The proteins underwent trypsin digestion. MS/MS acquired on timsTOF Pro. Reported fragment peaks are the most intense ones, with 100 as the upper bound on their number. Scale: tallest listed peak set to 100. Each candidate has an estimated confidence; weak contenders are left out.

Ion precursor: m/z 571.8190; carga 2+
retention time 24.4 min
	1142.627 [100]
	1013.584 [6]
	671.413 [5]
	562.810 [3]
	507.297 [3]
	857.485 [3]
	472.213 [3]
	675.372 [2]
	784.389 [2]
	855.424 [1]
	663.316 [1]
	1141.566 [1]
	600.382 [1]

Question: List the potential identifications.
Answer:
1. ERADALQALR: 0.99

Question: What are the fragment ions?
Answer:
1142.627: prec
1013.584: y9
671.413: y6
562.810: prec-H2O 2+
507.297: y9 2+
857.485: y8
472.213: b4
784.389: b7
855.424: b8
600.382: y5